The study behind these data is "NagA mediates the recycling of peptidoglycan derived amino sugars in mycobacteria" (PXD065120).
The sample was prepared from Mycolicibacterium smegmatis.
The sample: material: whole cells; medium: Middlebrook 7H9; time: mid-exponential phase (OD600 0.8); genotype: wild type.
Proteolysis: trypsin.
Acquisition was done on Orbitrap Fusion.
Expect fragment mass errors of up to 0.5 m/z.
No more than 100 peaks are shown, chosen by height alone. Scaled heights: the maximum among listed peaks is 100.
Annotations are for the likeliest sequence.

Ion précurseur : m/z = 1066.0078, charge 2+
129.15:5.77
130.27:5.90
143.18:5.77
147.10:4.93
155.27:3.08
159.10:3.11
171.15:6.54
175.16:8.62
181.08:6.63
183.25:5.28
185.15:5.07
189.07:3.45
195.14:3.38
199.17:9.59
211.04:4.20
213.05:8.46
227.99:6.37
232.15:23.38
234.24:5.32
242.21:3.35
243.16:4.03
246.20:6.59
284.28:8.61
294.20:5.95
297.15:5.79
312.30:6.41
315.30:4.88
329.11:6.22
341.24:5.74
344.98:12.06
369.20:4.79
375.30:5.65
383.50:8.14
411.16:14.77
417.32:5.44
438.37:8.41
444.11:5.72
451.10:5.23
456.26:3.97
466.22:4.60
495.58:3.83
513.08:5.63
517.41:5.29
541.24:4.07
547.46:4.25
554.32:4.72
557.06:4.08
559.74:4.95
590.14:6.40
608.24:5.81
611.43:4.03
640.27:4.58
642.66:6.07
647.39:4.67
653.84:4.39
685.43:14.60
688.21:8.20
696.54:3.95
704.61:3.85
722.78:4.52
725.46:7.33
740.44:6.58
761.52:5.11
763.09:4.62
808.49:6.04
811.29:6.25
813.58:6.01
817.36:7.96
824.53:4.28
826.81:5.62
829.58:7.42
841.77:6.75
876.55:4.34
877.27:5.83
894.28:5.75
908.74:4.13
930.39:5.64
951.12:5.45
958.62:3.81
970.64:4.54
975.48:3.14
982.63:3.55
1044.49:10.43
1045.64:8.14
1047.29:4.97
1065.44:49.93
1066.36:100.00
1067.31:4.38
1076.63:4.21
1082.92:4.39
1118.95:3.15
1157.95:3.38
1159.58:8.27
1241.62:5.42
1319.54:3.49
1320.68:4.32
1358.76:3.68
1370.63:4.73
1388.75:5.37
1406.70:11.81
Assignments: 143.18 (a(2)), 171.15 (b(2)), 175.16 (y(1)), 246.20 (y(2)), 297.15 (b(4)-18), 315.30 (b(4)), 517.41 (y(5)), 688.21 (y(7)), 725.46 (b(8)), 817.36 (y(8)), 930.39 (y(9)), 1044.49 (y(10)), 1045.64 (y(10) M+1), 1159.58 (y(11)), 1319.54 (y(12)), 1406.70 (y(13))
Possible sequences:
  GIGSPTIVSC(cam)DNIEGNGDVAR	99%
Modified residues: carbamidomethylation on C10
Elemental formula: C86H143N27O34S
Matched intensity: 16%
Cleavages seen: 12 of 20
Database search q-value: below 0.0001
Order not shown by the fragments: G1-I2, G3-S4, P5-V8, G15-N16, G17-V19